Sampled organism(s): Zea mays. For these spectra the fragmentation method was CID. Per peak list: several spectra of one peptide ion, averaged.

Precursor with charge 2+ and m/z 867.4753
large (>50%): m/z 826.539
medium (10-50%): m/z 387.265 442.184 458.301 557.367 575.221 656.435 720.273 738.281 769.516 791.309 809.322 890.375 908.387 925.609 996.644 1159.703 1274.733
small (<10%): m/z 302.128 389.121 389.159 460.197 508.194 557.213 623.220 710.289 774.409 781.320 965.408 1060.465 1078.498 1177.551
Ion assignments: 826.539 -> y8 | 925.609 -> y9 | 996.644 -> y10 | 809.322 -> b8 | 575.221 -> b6 | 908.387 -> b9 | 656.435 -> y6 | 791.309 -> b8-H2O | 557.367 -> y5 | 738.281 -> b7 | 890.375 -> b9-H2O | 442.184 -> b5-H2O | 458.301 -> y4 | 720.273 -> b7-H2O | 769.516 -> y7 | 1159.703 -> y11 | 1274.733 -> y12 | 387.265 -> y3 | 557.213 -> b6-H2O | 460.197 -> b5 | 710.289 -> a7 | 389.121 -> DSAD internal | 965.408 -> b10 | 1078.498 -> b11 | 781.320 -> a8 | 302.128 -> b3 | 774.409 -> y15++ | 1177.551 -> b12 | 389.159 -> b4 | 1060.465 -> b11-H2O
Best match: SVDSADYAVGLVVAVLR
Assignment confidence: confident
Modified residues: none; Calculated monoisotopic mass: 1732.9359 Da; Matched intensity: 97%; Bond coverage: 13 of 16